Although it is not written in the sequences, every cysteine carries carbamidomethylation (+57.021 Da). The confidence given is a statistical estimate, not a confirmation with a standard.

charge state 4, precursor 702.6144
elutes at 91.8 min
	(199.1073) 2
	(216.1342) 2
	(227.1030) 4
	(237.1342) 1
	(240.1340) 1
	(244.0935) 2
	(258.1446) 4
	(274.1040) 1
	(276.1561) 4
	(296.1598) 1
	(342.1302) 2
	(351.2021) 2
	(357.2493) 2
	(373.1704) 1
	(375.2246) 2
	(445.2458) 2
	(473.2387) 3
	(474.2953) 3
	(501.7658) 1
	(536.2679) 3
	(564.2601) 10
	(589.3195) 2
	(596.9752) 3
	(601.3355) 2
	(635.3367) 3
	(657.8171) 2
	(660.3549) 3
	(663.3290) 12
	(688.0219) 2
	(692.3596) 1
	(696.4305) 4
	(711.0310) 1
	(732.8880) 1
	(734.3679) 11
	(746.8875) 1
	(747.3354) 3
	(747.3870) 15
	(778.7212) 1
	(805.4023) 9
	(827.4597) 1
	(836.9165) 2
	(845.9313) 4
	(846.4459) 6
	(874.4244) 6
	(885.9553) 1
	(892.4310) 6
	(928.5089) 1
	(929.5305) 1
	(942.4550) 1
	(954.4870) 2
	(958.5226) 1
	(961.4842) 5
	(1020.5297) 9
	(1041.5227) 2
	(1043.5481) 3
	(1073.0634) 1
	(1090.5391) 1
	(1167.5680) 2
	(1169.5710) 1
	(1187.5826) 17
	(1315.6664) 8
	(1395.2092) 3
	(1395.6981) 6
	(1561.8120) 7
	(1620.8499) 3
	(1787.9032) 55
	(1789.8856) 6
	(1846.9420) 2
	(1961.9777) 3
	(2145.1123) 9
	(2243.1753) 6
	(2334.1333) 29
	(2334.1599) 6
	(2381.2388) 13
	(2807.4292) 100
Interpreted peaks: 276.16 [y2+ +EK]; 375.22 [y3+ +V]; 474.30 [y4+ +V]; 589.32 [y5+ +D]; 660.35 [y6+ +A]; 747.39 [y7+ +S]; 846.45 [y8+ +V]; 961.48 [y9+ +D]; 1090.54 [y10+ +E]; 1187.58 [y11+ +P]; 1315.67 [y12+ +K]; 1561.81 [y14+ +FV]; 845.93 [y15++ +E]; 1787.90 [y16+ +P]; 2145.11 [y20+]; 1073.06 [y20++]; 2381.24 [y22+ +HV]; 296.16 [b3+ +(-17.03)-QLA]; 564.26 [b5+ +MH]; 663.33 [b6+ +V]; 734.37 [b7+ +A]; 805.40 [b8+ +A]; 892.43 [b9+ +S]; 1020.53 [b10+ +K]; 746.89 [b14++]; 1620.85 [b15+ +K]; 1846.94 [b17+ +PE]; 1961.98 [b18+ +D]; 2334.13 [b22+]; 1167.57 [b22++]; 778.72 [b22+++]; 258.14 [y2-H2O+]; 1169.57 [y11-H2O+]; 836.92 [y15-H2O++]; 885.96 [y16-NH3++]; 874.42 [b9-H2O+]; 501.77 [b10-H2O++]; 536.27 [a5+]; 635.34 [a6+]; 2807.43 [prec+]; 199.11 [internal PE-CO]; 216.13 [internal SK]; 227.10 [internal PE]; 237.13 [internal HV]; 274.10 [internal SAD]; 342.13 [internal PED]; 373.17 [internal DVSA]; 473.24 [internal PEFV]; 601.34 [internal PEFVK]
Top candidate: (-17.03)-QLAMHVAASKPEFVKPEDVSADVVEK
Posterior probability: 99%
Modified residues: cyclisation to pyroglutamate on the N-terminus
Calculated mass: 2806.4211 Da
Explained intensity: 86%
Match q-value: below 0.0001
Observed mass: 2806.428 Da
Residues whose order the peaks leave open: Q1-A3, F13-V14, E25-K26

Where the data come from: Source organism: Salmonella enterica subsp. enterica serovar Typhimurium str. 14028S. The sample: strain: 14028s (NCTC 12023); genotype: wild type; material: whole cell lysate; treatment: growth temperature 20 °C; medium: LB medium. The peptides result from digestion with trypsin. Mass spectrometer: Q Exactive.